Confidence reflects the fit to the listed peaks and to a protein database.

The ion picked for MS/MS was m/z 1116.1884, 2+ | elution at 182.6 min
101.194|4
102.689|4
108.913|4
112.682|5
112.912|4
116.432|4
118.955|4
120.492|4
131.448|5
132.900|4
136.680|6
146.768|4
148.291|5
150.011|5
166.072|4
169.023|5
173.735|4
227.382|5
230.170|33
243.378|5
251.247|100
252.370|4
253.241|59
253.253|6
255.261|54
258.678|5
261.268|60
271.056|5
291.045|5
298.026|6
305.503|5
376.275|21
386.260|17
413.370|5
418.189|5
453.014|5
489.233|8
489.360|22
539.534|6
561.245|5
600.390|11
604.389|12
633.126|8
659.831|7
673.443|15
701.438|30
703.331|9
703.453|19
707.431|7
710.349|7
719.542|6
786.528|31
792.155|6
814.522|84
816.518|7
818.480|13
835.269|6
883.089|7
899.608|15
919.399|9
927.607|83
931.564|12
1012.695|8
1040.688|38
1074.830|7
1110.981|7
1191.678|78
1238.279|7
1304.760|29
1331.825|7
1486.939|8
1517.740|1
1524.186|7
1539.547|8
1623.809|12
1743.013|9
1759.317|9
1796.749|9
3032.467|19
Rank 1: IK[+229.1629]ETLILPYLDVDLK[+229.1629] (99%)
Modifications: a TMT 6/10/11-plex tag on K2 and a TMT 6/10/11-plex tag on K15
Molecular formula: C100[13C]8H181N19[15N]2O28
Theoretical neutral mass: 2230.3594 Da
Mass error: +1.3 ppm
Share of listed intensity explained: 49%
Bonds covered: 11 of 14
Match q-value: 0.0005
Precursor neutral mass: 2230.362 Da
Annotation: b(5)+ = 814.522; b(6)+ = 927.607; y(8)+ = 1191.678; b(7)+ = 1040.688; intact tag = 230.170; a(5)+ = 786.528; b(4)+ = 701.438; y(9)+ = 1304.760; y(2)+ = 489.360; y(1)+ = 376.275; y(4)+ = 703.453; a(6)+ = 899.608; a(4)+ = 673.443; y(5)+ = 818.480; y(6)+ = 931.564; y(3)+ = 604.389; b(3)+ = 600.390; PYLDVD internal = 703.331; b(13)+ = 1743.013; PYLD internal = 489.233; a(7)+ = 1012.695

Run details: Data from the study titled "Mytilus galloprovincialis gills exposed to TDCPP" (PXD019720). The sample under study is from Mytilus galloprovincialis. Sample conditions: run type: fraction series; material: gills; mixed conditions: control, solvent control (acetone) and TDCPP 10 µg/L at 7 and 28 days; extract: high pH reversed-phase peptide fraction; fraction: fraction 6. The protease used was trypsin. MS used: LTQ Orbitrap Elite.